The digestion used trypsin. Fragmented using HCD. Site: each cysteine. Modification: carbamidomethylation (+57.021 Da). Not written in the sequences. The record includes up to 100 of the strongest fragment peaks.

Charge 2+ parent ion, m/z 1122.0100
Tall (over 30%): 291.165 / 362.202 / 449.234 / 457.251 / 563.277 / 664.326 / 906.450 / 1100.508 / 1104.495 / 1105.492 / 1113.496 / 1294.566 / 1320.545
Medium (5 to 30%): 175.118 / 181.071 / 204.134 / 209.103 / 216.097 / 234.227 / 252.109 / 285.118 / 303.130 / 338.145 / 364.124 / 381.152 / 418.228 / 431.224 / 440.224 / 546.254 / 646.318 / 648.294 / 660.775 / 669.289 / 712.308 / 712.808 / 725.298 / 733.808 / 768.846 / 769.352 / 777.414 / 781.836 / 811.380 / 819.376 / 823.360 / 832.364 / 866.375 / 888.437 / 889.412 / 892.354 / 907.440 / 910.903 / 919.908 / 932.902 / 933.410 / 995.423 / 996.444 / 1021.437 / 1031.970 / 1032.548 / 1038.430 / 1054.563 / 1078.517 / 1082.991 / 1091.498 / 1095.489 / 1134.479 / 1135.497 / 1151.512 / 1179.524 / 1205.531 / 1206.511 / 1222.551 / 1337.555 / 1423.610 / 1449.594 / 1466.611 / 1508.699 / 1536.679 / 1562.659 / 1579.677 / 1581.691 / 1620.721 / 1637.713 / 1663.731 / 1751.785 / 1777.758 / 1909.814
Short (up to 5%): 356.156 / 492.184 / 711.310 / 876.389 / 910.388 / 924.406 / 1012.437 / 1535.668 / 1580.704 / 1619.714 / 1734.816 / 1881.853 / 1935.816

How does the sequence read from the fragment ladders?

Given a precursor m/z of 1122.0100 and a charge of 2+, the neutral mass equals 2242.005 Da.

y series | from C-terminus | start H2O + H+ (19.018):
y2 204.134: +185.116 = a gap, perhaps G + K
y3 291.165: +87.031 = S
y4 362.202: +71.037 = A
y5 449.234: +87.032 = S
y6 563.277: +114.043 = N
y7 664.326: +101.049 = T
y8 777.414: +113.088 = L/I
y9 906.450: +129.036 = E
y 1734.816: +828.366 = an unread stretch
From the last y ion to the intact peptide (MH+): 508.20 = an unread stretch

In the b series, reading runs from the N-terminus and begins at a proton (1.007):
b1 181.071: +180.064 = H with the terminal +43.01
b2 252.109: +71.038 = A
b3 381.152: +129.043 = E
b 1038.430: +657.278 = an unread stretch
b 1151.512: +113.082 = L/I
b 1222.551: +71.039 = A
b 1466.611: +244.060 = a gap, perhaps D + E
b 1579.677: +113.066 = L/I

Joining the ladders at b 381.152 and y 1734.816: 128.05 = Q
Joining the ladders at b 1038.430 and y 1734.816: 529.23 = an unread stretch
Joining the ladders at b 1222.551 and y 906.450: 115.02 = D

The steps fix [+43.0058]-HAEQ<gap 529.23>LADELTNSAS<gap 185.116>, where a mass stands for residues that they leave open. Any L could be I.

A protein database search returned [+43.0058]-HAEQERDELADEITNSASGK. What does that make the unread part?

529.23 Da is ERDE, whose residues add up to 529.213.
185.116 Da is GK, whose residues add up to 185.116.
Its calculated mass is 2242.010 Da, and the precursor gives 2242.005.

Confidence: secure, 99%
Ion assignments: 181.071 = b1, 204.134 = y2, 216.097 = int TN, 252.109 = b2, 285.118 = int TNS-H2O, 291.165 = y3, 303.130 = int TNS, 362.202 = y4, 381.152 = b3, 431.224 = y5-H2O, 449.234 = y5, 492.184 = b4-NH3, 546.254 = y6-NH3, 563.277 = y6, 646.318 = y7-H2O, 660.775 = b11-NH3++, 664.326 = y7, 669.289 = b11++, 725.298 = b12-NH3++, 733.808 = b12++, 777.414 = y8, 781.836 = b13-NH3++, 832.364 = b14-NH3++, 888.437 = y9-H2O, 889.412 = y9-NH3, 892.354 = b7-NH3, 906.450 = y9, 932.902 = b16-NH3++, 933.410 = b16-NH3++ isotope, 1031.970 = y19++, 1038.430 = b8, 1113.496 = prec-NH3++, 1134.479 = b9-NH3, 1151.512 = b9, 1205.531 = b10-NH3, 1222.551 = b10, 1320.545 = b11-NH3, 1337.555 = b11, 1449.594 = b12-NH3, 1466.611 = b12, 1562.659 = b13-NH3, 1579.677 = b13, 1663.731 = b14-NH3, 1734.816 = y16, 1777.758 = b15-NH3, 1935.816 = b17-NH3